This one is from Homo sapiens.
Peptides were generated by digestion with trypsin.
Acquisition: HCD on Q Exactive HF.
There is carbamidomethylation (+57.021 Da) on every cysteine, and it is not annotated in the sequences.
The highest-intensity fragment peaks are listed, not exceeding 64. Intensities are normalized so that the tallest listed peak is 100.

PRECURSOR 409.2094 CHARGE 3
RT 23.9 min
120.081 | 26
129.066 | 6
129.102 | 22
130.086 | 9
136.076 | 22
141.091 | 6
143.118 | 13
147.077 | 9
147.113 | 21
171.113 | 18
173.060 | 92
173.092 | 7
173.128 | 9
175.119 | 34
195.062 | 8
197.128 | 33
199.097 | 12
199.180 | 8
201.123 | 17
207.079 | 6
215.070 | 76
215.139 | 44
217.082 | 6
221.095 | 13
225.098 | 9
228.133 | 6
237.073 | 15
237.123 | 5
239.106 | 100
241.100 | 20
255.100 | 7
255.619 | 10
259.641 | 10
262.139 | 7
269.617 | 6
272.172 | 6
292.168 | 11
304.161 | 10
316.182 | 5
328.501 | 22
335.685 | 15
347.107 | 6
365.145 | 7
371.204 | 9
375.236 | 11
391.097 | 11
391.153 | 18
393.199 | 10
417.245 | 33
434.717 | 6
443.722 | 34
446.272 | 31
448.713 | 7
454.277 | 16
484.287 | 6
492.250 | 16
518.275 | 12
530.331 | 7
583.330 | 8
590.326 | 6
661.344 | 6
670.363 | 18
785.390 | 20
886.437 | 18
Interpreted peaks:
y1 175.12
a2 215.14
y5(2+) 292.17
y9(3+) 328.50
y6(2+) 335.69
y3 375.24
y7(2+) 393.20
y8-18(2+) 434.72
y8(2+) 443.72
y4 446.27
y9(2+) 492.25
y5 583.33
y6 670.36
y7 785.39
y8 886.44
Ranking:
1) ELPTDSHASLR 99%
Monoisotopic mass: 1224.6099 Da | Mass error: -2.8 ppm | Source protein: Transportin-3 (TNPO3, Q9Y5L0) | Residues: 77-87 | Species: Homo sapiens | Measured neutral mass: 1224.606 Da